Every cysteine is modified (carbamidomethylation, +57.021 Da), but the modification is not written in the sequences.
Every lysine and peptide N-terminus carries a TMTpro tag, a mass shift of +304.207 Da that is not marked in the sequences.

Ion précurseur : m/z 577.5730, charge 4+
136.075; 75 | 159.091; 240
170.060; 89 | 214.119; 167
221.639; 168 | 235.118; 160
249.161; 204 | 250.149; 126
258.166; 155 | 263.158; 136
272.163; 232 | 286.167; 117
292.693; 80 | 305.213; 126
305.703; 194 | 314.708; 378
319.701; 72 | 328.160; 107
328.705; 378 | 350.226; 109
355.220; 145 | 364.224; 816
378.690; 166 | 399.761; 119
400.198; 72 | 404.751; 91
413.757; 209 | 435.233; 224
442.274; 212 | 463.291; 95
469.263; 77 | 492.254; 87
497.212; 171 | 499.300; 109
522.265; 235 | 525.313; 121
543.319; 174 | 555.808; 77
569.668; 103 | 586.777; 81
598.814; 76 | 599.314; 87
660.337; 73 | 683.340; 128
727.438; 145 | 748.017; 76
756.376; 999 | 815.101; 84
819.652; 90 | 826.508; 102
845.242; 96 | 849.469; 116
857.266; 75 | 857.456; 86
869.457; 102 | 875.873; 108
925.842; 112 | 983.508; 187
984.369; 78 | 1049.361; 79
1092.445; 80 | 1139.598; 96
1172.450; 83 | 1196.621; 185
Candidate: HTIAVVWGGVNIPHSPYR [confident, 99%]
PTMs: only the fixed ones
Molecular formula: C101[13C]7H164N28[15N]2O26
Protein match: Filamin-B (FLNB, O75369)
Position in protein: 716-733
Precursor neutral mass: 2306.263 Da
Residues the ladder does not order: G9-V10, P13-H14, P16-R18
Annotated peaks:
136.075; 75 [imm Y] | 159.091; 240 [imm W]
170.060; 89 [?] | 214.119; 167 [VN internal]
221.639; 168 [b1 2+] | 235.118; 160 [PH internal]
249.161; 204 [?] | 250.149; 126 [?]
258.166; 155 [?] | 263.158; 136 [b2-H2O 2+]
272.163; 232 [b2 2+] | 286.167; 117 [?]
292.693; 80 [?] | 305.213; 126 [tag ion]
305.703; 194 [?] | 314.708; 378 [?]
319.701; 72 [b3-H2O 2+] | 328.160; 107 [GGVN internal]
328.705; 378 [b3 2+] | 350.226; 109 [?]
355.220; 145 [b4-H2O 2+] | 364.224; 816 [b4 2+]
378.690; 166 [y6 2+] | 399.761; 119 [?]
400.198; 72 [VWGG internal] | 404.751; 91 [b5-H2O 2+]
413.757; 209 [b5 2+] | 435.233; 224 [y3]
442.274; 212 [b1] | 463.291; 95 [b6 2+]
469.263; 77 [?] | 492.254; 87 [y8 2+]
497.212; 171 [?] | 499.300; 109 [?]
522.265; 235 [y4] | 525.313; 121 [b2-H2O]
543.319; 174 [b2] | 555.808; 77 [?]
569.668; 103 [?] | 586.777; 81 [?]
598.814; 76 [y11 2+] | 599.314; 87 [y11 2+ isotope]
660.337; 73 [?] | 683.340; 128 [y12-NH3 2+]
727.438; 145 [b4] | 748.017; 76 [?]
756.376; 999 [y6] | 815.101; 84 [?]
819.652; 90 [?] | 826.508; 102 [b5]
845.242; 96 [?] | 849.469; 116 [?]
857.266; 75 [?] | 857.456; 86 [?]
869.457; 102 [y7] | 875.873; 108 [?]
925.842; 112 [?] | 983.508; 187 [y8]
984.369; 78 [?] | 1049.361; 79 [?]
1092.445; 80 [?] | 1139.598; 96 [y10]
1172.450; 83 [?] | 1196.621; 185 [y11]

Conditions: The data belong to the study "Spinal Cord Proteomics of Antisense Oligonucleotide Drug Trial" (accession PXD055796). organism=Homo sapiens. Recorded for this sample: run type: fraction series; material: spinal cord tissue; extract: high-pH reversed-phase peptide fraction; fraction: 28. For digestion, trypsin was used. Tandem mass spectra were obtained on Orbitrap Astral by means of HCD fragmentation.